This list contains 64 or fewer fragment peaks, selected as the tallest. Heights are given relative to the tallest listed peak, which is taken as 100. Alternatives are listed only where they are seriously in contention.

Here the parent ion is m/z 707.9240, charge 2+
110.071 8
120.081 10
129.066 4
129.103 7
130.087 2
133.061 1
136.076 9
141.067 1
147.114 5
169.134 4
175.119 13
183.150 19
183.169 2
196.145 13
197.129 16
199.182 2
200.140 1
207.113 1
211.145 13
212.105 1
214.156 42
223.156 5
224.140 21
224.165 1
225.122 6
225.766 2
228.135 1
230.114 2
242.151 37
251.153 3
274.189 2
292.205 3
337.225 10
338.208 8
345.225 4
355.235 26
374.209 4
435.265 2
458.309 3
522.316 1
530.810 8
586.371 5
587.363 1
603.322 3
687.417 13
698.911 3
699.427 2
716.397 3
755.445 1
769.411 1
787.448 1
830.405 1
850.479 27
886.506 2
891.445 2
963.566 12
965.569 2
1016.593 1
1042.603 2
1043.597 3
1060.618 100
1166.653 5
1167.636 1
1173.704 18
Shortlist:
#1 QLLPLYTQIAVR | firm
Matched intensity: 78%
Cleavages seen: 10 of 11
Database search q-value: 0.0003
Observed mass: 1413.833 Da
Assigned peaks:
110.071 8 ?
120.081 10 ?
129.066 4 ?
129.103 7 ?
130.087 2 ?
133.061 1 ?
136.076 9 imm. Y
141.067 1 ?
147.114 5 ?
169.134 4 ?
175.119 13 y1
183.150 19 internal LP-CO
183.169 2 ?
196.145 13 ?
197.129 16 ?
199.182 2 ?
200.140 1 ?
207.113 1 ?
211.145 13 internal LP
212.105 1 internal TQ-H2O
214.156 42 a2
223.156 5 ?
224.140 21 b2-H2O
224.165 1 ?
225.122 6 b2-NH3
225.766 2 ?
228.135 1 ?
230.114 2 internal TQ
242.151 37 b2
251.153 3 ?
274.189 2 y2
292.205 3 ?
337.225 10 b3-H2O
338.208 8 b3-NH3
345.225 4 y3
355.235 26 b3
374.209 4 internal PLY
435.265 2 b4-NH3
458.309 3 y4
522.316 1 ?
530.810 8 y9^2+
586.371 5 y5
587.363 1 ?
603.322 3 ?
687.417 13 y6
698.911 3 ?
699.427 2 ?
716.397 3 internal PLYTQI
755.445 1 ?
769.411 1 ?
787.448 1 ?
830.405 1 ?
850.479 27 y7
886.506 2 ?
891.445 2 ?
963.566 12 y8
965.569 2 ?
1016.593 1 ?
1042.603 2 y9-H2O
1043.597 3 y9-NH3
1060.618 100 y9
1166.653 5 ?
1167.636 1 ?
1173.704 18 y10

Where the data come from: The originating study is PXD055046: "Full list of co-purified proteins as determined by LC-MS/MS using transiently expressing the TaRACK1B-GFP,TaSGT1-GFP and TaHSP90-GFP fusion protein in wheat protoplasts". The analysed material came from Triticum aestivum. Sample conditions: material: protoplasts; genotype: transient expression of TaSGT1-GFP; treatment: bait TaSGT1-GFP; time: 16 h after transfection; extract: immunoprecipitation eluate. The proteins were cleaved with trypsin. Fragmentation | HCD.